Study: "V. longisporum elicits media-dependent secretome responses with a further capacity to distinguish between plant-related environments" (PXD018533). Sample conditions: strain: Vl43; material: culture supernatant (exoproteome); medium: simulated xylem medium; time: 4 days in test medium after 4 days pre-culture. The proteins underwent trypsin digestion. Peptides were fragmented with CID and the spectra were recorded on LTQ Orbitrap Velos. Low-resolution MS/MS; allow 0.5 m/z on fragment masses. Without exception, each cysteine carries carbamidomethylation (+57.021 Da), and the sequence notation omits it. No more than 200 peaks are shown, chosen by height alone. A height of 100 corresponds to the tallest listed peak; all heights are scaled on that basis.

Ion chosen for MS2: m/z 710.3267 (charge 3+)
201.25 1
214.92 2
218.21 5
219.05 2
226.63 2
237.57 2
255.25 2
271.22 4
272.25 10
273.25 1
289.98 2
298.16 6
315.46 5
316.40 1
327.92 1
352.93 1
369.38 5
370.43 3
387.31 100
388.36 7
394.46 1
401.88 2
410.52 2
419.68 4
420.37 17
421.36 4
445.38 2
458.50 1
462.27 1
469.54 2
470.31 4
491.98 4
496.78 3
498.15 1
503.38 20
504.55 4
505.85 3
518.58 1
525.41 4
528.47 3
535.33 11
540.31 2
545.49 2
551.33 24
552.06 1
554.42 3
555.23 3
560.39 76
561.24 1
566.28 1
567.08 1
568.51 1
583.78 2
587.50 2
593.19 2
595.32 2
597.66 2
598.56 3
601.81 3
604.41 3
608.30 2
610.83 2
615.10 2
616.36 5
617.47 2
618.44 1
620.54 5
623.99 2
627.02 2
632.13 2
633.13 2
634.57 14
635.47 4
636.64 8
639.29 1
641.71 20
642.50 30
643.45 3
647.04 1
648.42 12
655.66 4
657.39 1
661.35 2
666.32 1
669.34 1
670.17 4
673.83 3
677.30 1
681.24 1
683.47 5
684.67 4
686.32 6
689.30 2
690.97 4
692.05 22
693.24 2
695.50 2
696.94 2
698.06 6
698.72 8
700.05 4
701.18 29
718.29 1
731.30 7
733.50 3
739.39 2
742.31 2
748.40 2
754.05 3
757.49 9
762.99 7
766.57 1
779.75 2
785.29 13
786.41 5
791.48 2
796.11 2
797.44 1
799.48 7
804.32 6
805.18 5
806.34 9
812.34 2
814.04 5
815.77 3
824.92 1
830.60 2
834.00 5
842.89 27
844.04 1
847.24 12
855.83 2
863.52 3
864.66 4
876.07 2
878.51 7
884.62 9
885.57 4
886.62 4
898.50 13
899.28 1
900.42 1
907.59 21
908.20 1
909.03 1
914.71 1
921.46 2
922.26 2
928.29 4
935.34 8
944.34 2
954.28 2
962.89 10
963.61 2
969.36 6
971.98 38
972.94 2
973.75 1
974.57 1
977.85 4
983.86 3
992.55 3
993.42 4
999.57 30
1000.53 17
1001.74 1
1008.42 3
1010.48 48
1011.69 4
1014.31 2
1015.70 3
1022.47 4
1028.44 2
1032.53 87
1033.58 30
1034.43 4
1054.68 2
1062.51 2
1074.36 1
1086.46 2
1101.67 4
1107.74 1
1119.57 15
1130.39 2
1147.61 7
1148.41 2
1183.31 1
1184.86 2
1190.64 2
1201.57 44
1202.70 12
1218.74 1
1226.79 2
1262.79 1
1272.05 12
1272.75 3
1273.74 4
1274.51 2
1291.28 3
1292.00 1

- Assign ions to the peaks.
  503.38 -> y4 | 616.36 -> y5 | 878.51 -> y7 | 935.34 -> y8 | 1022.47 -> y9 | 1119.57 -> y10 | 560.39 -> y10^2 | 641.71 -> y11^2 | 842.89 -> y14^2 | 907.59 -> y15^2 | 971.98 -> y16^2 | 648.42 -> y16^3 | 847.24 -> b7 | 1010.48 -> b8 | 757.49 -> b13^2 | 551.33 -> y10-H2O^2 | 898.50 -> y15-H2O^2 | 962.89 -> y16-H2O^2 | 701.18 -> b6-H2O | 504.55 -> y4 13C | 617.47 -> y5 13C

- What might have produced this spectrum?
  SVEECNKYPSGM[Oxidation]DITNIR (0.99)